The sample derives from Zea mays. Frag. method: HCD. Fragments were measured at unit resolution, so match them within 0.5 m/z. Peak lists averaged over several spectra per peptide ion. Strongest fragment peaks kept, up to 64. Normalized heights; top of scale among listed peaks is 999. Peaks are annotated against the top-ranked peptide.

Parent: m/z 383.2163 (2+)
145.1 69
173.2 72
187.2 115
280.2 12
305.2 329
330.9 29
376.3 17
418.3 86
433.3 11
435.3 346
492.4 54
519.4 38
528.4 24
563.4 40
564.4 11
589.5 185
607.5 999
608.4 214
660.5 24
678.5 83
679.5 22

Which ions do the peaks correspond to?
mz,ion
435.3,y3+ +LFR
607.5,y5+ +AT
678.5,y6+ +A
305.2,y2-NH3+
418.3,y3-NH3+
519.4,y4-NH3+
589.5,y5-H2O+
660.5,y6-H2O+
563.4,a6+
608.4,y5+ M+1
679.5,y6+ M+1

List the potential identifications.
SAATLFR (prob. 95%)

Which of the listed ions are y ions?
y3, y5 and y6.

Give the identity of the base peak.
The ion at m/z 607.5 is y5+, corresponding to the last 5 residues (ATLFR), charge 1+.

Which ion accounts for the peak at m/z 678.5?
m/z 678.5, ion y6+, the last 6 residues (AATLFR), charge 1+.